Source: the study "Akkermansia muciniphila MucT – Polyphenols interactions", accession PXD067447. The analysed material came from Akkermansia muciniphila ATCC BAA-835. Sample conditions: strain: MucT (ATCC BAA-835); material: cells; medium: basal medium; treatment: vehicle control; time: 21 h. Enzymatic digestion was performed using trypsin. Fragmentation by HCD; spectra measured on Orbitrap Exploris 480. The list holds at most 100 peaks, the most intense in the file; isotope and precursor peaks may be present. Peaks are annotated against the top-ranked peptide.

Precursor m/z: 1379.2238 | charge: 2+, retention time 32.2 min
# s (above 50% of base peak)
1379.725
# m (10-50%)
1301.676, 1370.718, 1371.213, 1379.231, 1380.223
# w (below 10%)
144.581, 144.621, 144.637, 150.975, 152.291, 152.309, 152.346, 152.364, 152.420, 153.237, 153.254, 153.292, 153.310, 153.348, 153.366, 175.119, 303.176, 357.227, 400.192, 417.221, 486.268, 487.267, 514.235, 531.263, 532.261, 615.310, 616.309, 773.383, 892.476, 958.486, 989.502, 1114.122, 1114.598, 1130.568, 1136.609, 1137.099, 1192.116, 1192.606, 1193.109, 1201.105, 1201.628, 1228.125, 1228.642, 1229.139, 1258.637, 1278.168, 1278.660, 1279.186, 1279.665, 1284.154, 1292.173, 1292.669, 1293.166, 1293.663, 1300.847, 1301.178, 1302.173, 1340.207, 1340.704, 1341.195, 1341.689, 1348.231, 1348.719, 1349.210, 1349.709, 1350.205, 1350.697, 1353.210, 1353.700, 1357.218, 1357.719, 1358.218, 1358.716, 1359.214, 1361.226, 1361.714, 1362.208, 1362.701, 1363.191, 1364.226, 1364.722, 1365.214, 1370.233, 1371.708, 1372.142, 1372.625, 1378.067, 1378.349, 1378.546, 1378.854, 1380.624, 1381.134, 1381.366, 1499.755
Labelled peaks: y1 +R at 175.12 | y2 +Q at 303.18 | y3 +N at 417.22 | y4 +N at 531.26 | y6 +LE at 773.38 | y8 +GQ at 958.49 | y10 +AT at 1130.57 | y11 +Q at 1258.64 | y13 +LQ at 1499.76 | y19^2+ at 1136.61 | y20^2+ +E at 1201.11 | y21^2+ +R at 1279.19 | b3 +SLR at 357.23 | b4 +E at 486.27 | b5 +E at 615.31 | b8 +LFN at 989.50 | b21^2+ at 1228.13 | b22^2+ +Q at 1292.17 | y3-NH3 at 400.19 | y4-NH3 at 514.24 | y20-H2O^2+ at 1192.12 | precursor-H2O^2+ at 1370.23 | precursor-NH3^2+ at 1370.72 | precursor^2+ at 1379.23 | b4 isotope at 487.27 | y4 isotope at 532.26 | b5 isotope at 616.31 | b22^2+ isotope at 1292.67 | b22^2+ 2nd isotope at 1293.17 | b22^2+ 3rd isotope at 1293.66 | precursor-NH3^2+ isotope at 1371.21 | precursor-NH3^2+ 2nd isotope at 1371.71 | precursor^2+ isotope at 1379.73 | precursor^2+ 2nd isotope at 1380.22
Proposed peptide: SLREELFNLRLQQATGQLENNQR [0.99]
Molecular formula: C116H193N39O39
Calculated mass: 2756.4318 Da
Explained intensity: 78%
Backbone bonds with an ion: 14 of 22
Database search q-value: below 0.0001
Order taken from the database: S1-L2, L6-N8, L9-R10, L11-Q12, A14-T15, G16-Q17, L18-E19